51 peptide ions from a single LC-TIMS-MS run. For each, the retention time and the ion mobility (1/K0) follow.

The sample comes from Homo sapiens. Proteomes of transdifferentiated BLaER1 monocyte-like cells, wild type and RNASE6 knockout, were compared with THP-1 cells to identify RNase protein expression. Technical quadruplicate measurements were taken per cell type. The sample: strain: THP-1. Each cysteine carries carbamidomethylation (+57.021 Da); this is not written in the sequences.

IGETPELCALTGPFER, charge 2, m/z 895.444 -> 1/K0 1.104, RT 77.1 min
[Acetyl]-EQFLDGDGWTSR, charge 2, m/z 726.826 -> 1/K0 0.975, RT 70.0 min
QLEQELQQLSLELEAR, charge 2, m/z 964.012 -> 1/K0 1.160, RT 87.1 min
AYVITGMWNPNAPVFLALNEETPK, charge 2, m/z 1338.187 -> 1/K0 1.348, RT 90.2 min
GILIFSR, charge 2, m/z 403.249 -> 1/K0 0.756, RT 58.8 min
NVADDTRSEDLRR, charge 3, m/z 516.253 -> 1/K0 0.776, RT 9.2 min
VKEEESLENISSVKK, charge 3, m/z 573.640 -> 1/K0 0.831, RT 21.4 min
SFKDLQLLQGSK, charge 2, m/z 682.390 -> 1/K0 0.977, RT 48.4 min
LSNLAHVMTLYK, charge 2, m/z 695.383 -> 1/K0 1.010, RT 54.3 min
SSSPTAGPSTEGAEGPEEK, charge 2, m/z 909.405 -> 1/K0 1.085, RT 27.7 min
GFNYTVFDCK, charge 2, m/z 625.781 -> 1/K0 0.921, RT 57.0 min
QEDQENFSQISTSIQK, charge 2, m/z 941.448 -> 1/K0 1.113, RT 47.2 min
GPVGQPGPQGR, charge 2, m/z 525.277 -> 1/K0 0.822, RT 7.9 min
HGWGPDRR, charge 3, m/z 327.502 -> 1/K0 0.660, RT 5.5 min
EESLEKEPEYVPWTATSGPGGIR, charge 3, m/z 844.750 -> 1/K0 0.938, RT 65.1 min
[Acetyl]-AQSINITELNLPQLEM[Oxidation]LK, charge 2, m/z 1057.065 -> 1/K0 1.293, RT 90.9 min
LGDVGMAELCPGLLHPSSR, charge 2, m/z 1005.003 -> 1/K0 1.168, RT 69.0 min
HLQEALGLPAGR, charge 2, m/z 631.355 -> 1/K0 0.940, RT 32.6 min
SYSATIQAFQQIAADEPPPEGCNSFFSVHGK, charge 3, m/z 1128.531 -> 1/K0 1.051, RT 83.3 min
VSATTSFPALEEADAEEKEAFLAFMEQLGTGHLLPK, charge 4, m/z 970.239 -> 1/K0 1.127, RT 95.0 min
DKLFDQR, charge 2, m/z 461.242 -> 1/K0 0.802, RT 12.6 min
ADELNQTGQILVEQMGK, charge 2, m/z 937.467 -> 1/K0 1.106, RT 69.3 min
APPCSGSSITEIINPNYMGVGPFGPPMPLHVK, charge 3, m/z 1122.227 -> 1/K0 1.063, RT 86.8 min
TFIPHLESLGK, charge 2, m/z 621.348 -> 1/K0 0.925, RT 54.1 min
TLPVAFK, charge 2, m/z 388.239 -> 1/K0 0.718, RT 37.6 min
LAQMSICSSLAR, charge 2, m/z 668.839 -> 1/K0 0.956, RT 47.9 min
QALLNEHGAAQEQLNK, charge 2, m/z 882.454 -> 1/K0 1.096, RT 23.5 min
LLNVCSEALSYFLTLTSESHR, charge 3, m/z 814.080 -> 1/K0 1.057, RT 92.6 min
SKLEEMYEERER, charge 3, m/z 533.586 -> 1/K0 0.798, RT 19.8 min
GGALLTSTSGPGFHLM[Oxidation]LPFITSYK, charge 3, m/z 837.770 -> 1/K0 0.956, RT 87.0 min
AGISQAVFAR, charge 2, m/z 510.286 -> 1/K0 0.831, RT 36.9 min
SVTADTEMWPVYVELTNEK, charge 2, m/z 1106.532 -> 1/K0 1.226, RT 84.5 min
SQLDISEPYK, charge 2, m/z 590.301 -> 1/K0 0.899, RT 36.9 min
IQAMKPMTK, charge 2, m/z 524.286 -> 1/K0 0.867, RT 9.9 min
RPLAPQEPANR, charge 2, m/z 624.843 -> 1/K0 0.916, RT 8.2 min
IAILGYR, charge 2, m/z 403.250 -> 1/K0 0.728, RT 45.5 min
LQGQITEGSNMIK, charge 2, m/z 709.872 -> 1/K0 0.984, RT 34.6 min
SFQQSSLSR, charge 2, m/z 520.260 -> 1/K0 0.855, RT 13.1 min
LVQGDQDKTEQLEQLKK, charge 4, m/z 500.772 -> 1/K0 0.774, RT 23.7 min
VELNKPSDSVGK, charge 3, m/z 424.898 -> 1/K0 0.759, RT 12.8 min
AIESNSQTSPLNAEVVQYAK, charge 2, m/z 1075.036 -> 1/K0 1.204, RT 58.6 min
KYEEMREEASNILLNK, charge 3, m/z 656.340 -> 1/K0 0.861, RT 48.4 min
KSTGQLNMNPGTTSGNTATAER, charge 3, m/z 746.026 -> 1/K0 0.898, RT 18.2 min
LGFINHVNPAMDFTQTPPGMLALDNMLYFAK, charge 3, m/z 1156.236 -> 1/K0 1.100, RT 93.4 min
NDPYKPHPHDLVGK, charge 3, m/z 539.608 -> 1/K0 0.848, RT 10.4 min
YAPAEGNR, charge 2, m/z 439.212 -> 1/K0 0.770, RT 6.0 min
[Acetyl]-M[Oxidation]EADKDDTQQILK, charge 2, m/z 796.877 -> 1/K0 1.038, RT 29.2 min
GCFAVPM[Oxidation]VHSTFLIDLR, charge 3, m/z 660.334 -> 1/K0 0.877, RT 79.9 min
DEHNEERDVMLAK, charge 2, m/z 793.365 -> 1/K0 1.062, RT 15.2 min
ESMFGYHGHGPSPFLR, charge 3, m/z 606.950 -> 1/K0 0.835, RT 50.5 min
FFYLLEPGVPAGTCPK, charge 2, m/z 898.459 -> 1/K0 1.113, RT 79.1 min